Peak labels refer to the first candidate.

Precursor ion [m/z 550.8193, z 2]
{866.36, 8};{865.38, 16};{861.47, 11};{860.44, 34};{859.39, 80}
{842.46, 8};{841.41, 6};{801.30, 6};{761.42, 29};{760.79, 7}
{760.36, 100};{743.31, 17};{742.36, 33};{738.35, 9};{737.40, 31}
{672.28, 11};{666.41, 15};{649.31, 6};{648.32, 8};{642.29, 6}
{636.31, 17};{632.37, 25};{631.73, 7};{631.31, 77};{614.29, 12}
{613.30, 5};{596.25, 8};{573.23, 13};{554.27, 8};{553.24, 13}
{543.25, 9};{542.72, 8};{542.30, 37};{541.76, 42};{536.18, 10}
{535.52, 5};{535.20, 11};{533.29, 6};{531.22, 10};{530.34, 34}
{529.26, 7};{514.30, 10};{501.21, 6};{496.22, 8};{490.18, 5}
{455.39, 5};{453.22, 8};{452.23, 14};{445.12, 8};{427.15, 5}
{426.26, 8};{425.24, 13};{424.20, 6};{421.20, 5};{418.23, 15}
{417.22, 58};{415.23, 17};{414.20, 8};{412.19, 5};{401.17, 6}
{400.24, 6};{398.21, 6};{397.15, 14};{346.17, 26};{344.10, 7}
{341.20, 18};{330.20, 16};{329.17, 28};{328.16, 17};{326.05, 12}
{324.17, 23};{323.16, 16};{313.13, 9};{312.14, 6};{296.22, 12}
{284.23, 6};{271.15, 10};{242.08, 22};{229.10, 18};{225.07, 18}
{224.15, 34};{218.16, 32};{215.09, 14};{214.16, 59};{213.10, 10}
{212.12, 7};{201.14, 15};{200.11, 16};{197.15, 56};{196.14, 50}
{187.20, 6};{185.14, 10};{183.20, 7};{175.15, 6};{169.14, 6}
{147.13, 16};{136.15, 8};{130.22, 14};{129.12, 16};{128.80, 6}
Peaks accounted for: y1 +K = 147.13, y2 +A = 218.16, y3 +Q = 346.17, y4 +A = 417.22, y5 +L = 530.34, y6 +T = 631.31, y7 +E = 760.36, y8 +V = 859.39, b2 +QL = 242.08, b3 +V = 341.20, y2-H2O = 200.11, y3-H2O = 328.16, y3-NH3 = 329.17, y4-NH3 = 400.24, y6-H2O = 613.30, y6-NH3 = 614.29, y8-H2O = 841.41, y8-NH3 = 842.46, b2-H2O = 224.15, b3-H2O = 323.16, b3-NH3 = 324.17, b4-H2O = 452.23, b5-H2O = 553.24, b6-H2O = 666.41, b7-H2O = 737.40, b8-H2O = 865.38, a2 = 214.16, a3 = 313.13, parent-H2O++ = 541.76, y4 13C = 418.23, y5 13C = 531.22, y8 13C = 860.44
Top candidate: QLVETLAQAK, 99%
Mods: none
Elemental formula: C48H85N13O16
Matched intensity: 53%
Bonds covered: 8 of 9
Taxon: Trichodesmium erythraeum

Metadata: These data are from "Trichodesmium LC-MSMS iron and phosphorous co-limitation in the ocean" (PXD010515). Sampled organism(s): Trichodesmium erythraeum IMS101. Sample conditions: strain: IMS101. Enzyme: trypsin. These spectra were measured on Orbitrap Fusion. The fragment scans are low resolution (about ±0.5 m/z).